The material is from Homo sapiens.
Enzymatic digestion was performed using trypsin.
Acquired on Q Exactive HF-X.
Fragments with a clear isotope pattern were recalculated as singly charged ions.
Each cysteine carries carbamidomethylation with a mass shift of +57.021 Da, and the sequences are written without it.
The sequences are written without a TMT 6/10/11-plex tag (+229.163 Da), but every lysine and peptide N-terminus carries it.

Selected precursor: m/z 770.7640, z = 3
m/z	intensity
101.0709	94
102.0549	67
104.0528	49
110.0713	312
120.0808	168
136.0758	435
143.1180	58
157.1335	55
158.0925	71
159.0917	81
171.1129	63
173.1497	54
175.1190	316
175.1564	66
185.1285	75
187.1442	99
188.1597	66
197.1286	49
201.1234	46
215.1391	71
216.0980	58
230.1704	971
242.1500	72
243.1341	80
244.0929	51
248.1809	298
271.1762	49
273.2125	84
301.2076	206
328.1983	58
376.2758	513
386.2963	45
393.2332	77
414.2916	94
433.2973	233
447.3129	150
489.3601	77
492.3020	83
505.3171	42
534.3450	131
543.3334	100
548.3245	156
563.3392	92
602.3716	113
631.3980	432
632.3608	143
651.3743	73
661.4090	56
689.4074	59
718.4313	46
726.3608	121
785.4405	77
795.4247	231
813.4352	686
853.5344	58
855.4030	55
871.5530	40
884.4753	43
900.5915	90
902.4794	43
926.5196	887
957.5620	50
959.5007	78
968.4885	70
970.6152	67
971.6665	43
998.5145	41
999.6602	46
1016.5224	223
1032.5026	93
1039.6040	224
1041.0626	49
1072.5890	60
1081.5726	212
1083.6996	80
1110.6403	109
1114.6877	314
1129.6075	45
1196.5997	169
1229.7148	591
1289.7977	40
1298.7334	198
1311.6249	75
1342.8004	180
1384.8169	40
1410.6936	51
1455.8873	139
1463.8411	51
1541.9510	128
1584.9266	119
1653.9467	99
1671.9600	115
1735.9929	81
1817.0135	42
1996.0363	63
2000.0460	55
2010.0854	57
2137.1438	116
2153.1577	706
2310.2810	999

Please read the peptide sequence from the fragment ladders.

Precursor m/z 770.7640, charge 3+, neutral mass 2309.270 Da.

y-ion ladder, read starting at the C-terminus, from H2O plus a proton (19.018):
y1 175.1190: +156.1012 = R
y(n) 726.3608: +551.2418 = an unresolved gap
y(n) 855.4030: +129.0422 = E
y(n) 968.4885: +113.0855 = L/I
y(n) 1081.5726: +113.0841 = L/I
y(n) 1196.5997: +115.0271 = D
y(n) 1311.6249: +115.0252 = D
y(n) 1410.6936: +99.0687 = V
y(n) 2010.0854: +599.3918 = an unresolved gap
Intact peptide (MH+) less the final y ion: 300.19 = A with the terminal +229.16

Reading the b ions from the N-terminus, with a proton (1.007) as the start:
b1 301.2076: +300.2003 = A with the terminal +229.16
b2 414.2916: +113.0840 = L/I
b3 543.3334: +129.0418 = E
b4 900.5915: +357.2581 = K(+229.16)
b5 999.6602: +99.0687 = V
b6 1114.6877: +115.0275 = D
b7 1229.7148: +115.0271 = D
b8 1342.8004: +113.0856 = L/I
b9 1455.8873: +113.0869 = L/I
b10 1584.9266: +129.0393 = E
b11 1671.9600: +87.0334 = S

b 1671.9600 plus y 175.1190 differs from the neutral mass plus two protons by 464.21 = an unresolved gap

From these steps alone: ALEKVDDLLES[gap 464.21]R. L is written for L/I.

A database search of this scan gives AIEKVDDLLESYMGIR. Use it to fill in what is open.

YMGI accounts for the 464.21 gap (calc. 464.209).
Calculated mass 2309.271 Da; observed 2309.270 Da.

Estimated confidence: 0.99
Marked peaks: {"y1 +R": 175.1190, "y6": 726.3608, "y7 +E": 855.4030, "y8 +L": 968.4885, "y9 +L": 1081.5726, "y10 +D": 1196.5997, "y11 +D": 1311.6249, "y12 +V": 1410.6936, "y13++ +K": 884.4753, "y15 +IE": 2010.0854, "b1 +A": 301.2076, "b2 +I": 414.2916, "b3 +E": 543.3334, "b4 +K": 900.5915, "b5 +V": 999.6602, "b6 +D": 1114.6877, "b7 +D": 1229.7148, "b8 +L": 1342.8004, "b9 +L": 1455.8873, "b10 +E": 1584.9266, "b11 +S": 1671.9600, "y1-NH3": 158.0925, "y2-NH3": 271.1762, "y3-NH3": 328.1983, "b11-H2O": 1653.9467, "b12-H2O": 1817.0135, "a1": 273.2125, "a2": 386.2963, "a5": 971.6665, "p": 2310.2810, "imm E": 102.0549, "imm M": 104.0528, "imm Y": 136.0758, "whole tag": 230.1704}